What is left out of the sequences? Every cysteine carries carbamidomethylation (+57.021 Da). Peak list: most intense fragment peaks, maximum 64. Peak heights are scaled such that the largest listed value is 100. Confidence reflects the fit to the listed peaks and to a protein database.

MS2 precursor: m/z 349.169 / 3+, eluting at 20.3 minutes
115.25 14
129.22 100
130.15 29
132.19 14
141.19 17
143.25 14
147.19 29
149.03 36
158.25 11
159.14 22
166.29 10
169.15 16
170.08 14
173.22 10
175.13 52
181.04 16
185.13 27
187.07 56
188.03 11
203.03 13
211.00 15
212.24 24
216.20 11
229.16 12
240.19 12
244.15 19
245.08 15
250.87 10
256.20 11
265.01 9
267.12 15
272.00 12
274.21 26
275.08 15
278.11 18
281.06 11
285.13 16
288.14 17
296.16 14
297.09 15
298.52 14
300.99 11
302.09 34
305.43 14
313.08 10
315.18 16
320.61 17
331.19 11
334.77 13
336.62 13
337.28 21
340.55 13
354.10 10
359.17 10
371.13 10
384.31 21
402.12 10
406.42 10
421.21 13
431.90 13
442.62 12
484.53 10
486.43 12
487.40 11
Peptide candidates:
1) QQDDIAEAR: fairly high
Monoisotopic mass: 1044.4836 Da; Share of listed intensity explained: 14%; Cleavages seen: 2 of 8; Protein match: Type II toxin-antitoxin system RelE/ParE family toxin (KEC54_23770, A0AAX3WDD7); Residues: 86-94; Organism: Methylorubrum extorquens; Neutral mass: 1044.485 Da; Residues the ladder does not order: D3-A8
Fragment assignments: 129.22: b2^2+, 175.13: y1, 229.16: a2 or y2-17

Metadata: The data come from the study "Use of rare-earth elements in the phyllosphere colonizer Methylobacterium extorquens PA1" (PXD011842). Organism(s): Methylorubrum extorquens PA1. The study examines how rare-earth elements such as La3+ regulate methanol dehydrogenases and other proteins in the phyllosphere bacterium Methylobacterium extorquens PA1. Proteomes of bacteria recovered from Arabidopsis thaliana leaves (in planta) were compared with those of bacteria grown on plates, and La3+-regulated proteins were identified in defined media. Sample conditions: strain: PA1; material: bacterial cells; setting: in planta (Arabidopsis thaliana phyllosphere). For digestion, trypsin was used. The spectra come from Orbitrap Fusion, and fragmentation was by HCD. The fragment scans are low resolution (about ±0.5 m/z).